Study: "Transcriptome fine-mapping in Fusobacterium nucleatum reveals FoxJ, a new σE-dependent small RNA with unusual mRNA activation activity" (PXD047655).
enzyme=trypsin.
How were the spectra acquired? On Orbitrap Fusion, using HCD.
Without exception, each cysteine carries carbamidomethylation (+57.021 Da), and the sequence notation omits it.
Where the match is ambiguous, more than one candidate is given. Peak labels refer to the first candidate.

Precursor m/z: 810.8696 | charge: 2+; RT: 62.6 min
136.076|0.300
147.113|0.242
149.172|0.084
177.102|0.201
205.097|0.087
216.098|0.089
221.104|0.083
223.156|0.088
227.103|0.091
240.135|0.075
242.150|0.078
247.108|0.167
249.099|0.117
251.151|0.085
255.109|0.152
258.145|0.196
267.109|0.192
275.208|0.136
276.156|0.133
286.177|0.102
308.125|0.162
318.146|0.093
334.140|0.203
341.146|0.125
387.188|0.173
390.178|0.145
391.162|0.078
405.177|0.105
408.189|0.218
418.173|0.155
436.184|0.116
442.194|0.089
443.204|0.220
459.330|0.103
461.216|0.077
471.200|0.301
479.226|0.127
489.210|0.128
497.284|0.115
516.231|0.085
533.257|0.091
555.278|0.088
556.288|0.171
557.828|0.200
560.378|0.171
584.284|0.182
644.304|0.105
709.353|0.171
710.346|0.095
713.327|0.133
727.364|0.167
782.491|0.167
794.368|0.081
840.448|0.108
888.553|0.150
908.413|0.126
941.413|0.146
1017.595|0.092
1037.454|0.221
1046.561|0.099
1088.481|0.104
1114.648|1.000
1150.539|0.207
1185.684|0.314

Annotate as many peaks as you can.
y1 = 147.113, a2 = 177.102, b2 = 205.097, y2-H2O = 258.145, y2 = 276.156, b3 = 334.140, y3-H2O = 387.188, internal NFQ = 390.178, internal FQE = 405.177, a4 = 443.204, b4 = 471.200, y4-NH3 = 516.231, y4 = 533.257, a5 = 556.288, b5 = 584.284, y10^2+ = 644.304, b6 = 713.327, y6 = 794.368, y7 = 908.413, b8 = 941.413, y8 = 1037.454, b9 = 1088.481, y9 = 1150.539

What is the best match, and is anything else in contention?
1. GFEHLENNFQEEK 99%

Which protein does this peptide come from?
Uncharacterized protein (HMPREF0397_0705, D5RBX0), residues 118 to 130.

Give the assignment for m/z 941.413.
Identity of m/z 941.413: b8 - the first 8 residues (GFEHLENN), charge 1+.

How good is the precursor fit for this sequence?
We calculate m/z 810.8681, so the error is +1.9 ppm.

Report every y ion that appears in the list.
y1, y2, y4, y6, y7, y8, y9 and y10.